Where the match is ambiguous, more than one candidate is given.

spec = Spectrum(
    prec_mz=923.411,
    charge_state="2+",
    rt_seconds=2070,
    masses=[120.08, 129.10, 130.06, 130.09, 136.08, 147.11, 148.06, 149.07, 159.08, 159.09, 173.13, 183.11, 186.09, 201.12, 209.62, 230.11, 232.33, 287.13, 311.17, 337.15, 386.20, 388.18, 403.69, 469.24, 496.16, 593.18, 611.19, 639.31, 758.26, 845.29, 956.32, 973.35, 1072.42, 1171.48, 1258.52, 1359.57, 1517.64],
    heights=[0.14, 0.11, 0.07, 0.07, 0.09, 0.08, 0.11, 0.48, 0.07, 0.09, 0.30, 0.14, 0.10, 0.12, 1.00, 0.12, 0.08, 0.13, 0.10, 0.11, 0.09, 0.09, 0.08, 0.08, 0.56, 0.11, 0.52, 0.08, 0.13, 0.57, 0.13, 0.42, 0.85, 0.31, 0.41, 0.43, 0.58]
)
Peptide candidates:
1. VTQGTTSVVQSFN[Deamidated]RGDC[Methylthio], high, 99%
PTMs: deamidation on N13 and methylthio (MMTS) blocking on C17 | Molecular formula: C74H120N22O29S2 | Calculated monoisotopic mass: 1844.8033 Da | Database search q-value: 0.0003 | Precursor neutral mass: 1844.807 Da | Residues whose order the peaks leave open: V1-T2, R14-C17
Matched peaks:
496.16	y4
611.19	y5
758.26	y6
845.29	y7
973.35	y8
1072.42	y9
1171.48	y10
1258.52	y11
1359.57	y12
1517.64	y14
201.12	b2
386.20	b4
593.18	y5-H2O
956.32	y8-NH3
183.11	b2-H2O
311.17	b3-H2O
469.24	b5-H2O
173.13	a2
159.08	GT internal
186.09	QG internal
230.11	TQ internal
287.13	TQG internal
388.18	TQGT internal
120.08	imm(F)

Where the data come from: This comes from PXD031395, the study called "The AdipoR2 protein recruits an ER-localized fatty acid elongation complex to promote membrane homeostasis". The study covers Caenorhabditis elegans and Homo sapiens. Experimental condition: strain: HEK293; material: cells; genotype: HA::AdipoR2 stable expression; extract: anti-HA immunoprecipitate; method: Q Exactive HF, HCD. The digest was prepared with trypsin. How were the ions fragmented? By HCD.